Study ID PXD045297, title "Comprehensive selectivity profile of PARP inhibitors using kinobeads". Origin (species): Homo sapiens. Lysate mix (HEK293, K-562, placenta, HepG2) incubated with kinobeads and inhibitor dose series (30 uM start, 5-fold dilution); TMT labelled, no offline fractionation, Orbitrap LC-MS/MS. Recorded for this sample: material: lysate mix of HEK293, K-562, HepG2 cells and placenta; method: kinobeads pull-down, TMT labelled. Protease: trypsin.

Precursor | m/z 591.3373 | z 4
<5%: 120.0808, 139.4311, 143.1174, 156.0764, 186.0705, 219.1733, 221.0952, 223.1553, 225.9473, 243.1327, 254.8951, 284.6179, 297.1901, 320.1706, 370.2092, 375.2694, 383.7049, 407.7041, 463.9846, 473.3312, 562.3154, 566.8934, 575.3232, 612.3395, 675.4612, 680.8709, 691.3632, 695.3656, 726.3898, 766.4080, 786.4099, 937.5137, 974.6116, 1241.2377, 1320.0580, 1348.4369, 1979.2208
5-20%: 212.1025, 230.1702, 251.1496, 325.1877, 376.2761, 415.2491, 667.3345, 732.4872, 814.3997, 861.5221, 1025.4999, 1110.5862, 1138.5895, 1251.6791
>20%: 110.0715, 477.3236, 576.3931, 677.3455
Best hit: [TMT6plex]-GQFDHPNIIHLEGVVTK[TMT6plex]
ID confidence: 0.99
Mods: a TMT 6/10/11-plex tag on the N-terminus and a TMT 6/10/11-plex tag on K17 | Formula: C102[13C]8H174N26[15N]2O29 | Precursor error: -0.4 ppm | Cleavage: one end was not made by the enzyme
Annotated peaks: y1 at 376.2761, y2 at 477.3236, y3 at 576.3931, y4 at 675.4612, y5 at 732.4872, y6 at 861.5221, y7 at 974.6116, b2 at 415.2491, b3 at 562.3154, b4 at 677.3455, b5 at 814.3997, b5^2+ at 407.7041, b7 at 1025.4999, b8 at 1138.5895, b9 at 1251.6791, a5 at 786.4099, a8 at 1110.5862, PN internal at 212.1025, IH-CO internal at 223.1553, LE internal at 243.1327, IH internal at 251.1496, PNI internal at 325.1877, imm(H) at 110.0715, imm(F) at 120.0808, cleaved tag at 230.1702